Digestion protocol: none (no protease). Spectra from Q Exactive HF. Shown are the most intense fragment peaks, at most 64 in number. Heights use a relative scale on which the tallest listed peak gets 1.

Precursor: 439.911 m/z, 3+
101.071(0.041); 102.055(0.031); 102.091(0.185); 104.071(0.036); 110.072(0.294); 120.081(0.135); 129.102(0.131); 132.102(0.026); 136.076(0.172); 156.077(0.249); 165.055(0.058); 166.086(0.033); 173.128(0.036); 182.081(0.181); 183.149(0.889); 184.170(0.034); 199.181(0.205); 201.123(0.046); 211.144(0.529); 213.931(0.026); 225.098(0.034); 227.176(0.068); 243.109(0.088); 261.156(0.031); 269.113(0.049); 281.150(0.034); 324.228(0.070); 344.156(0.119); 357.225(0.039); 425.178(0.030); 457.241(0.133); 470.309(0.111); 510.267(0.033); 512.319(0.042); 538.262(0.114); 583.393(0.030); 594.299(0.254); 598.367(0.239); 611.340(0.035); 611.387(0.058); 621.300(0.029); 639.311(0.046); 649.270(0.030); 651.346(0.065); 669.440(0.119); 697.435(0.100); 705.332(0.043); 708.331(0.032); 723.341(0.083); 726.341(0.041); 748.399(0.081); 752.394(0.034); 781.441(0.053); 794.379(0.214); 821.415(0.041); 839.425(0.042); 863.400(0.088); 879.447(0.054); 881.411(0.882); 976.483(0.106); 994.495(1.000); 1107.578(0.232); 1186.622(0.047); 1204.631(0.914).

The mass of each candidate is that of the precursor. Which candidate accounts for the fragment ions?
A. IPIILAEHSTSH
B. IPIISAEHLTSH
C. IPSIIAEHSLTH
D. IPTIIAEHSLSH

Choose B, IPIISAEHLTSH. The matched b and y ions number 9 for A, 13 for B, 8 for C and 5 for D.

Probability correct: 99%
Peaks accounted for: E immonium 102.055, H immonium 110.072, y1 156.077, internal-IS-28 173.128, a2 183.149, internal-II-28 199.181, internal-IS 201.123, b2 211.144, y2-18 225.098, internal-II 227.176, y2 243.109, b3 324.228, y3 344.156, internal-SAEH 425.178, y4 457.241, y5 594.299, internal-PIISAE 611.340, y6-18 705.332, y6 723.341, y7 794.379, y8-18 863.400, y8 881.411, y9-18 976.483, y9 994.495, y10 1107.578, y11-18 1186.622, y11 1204.631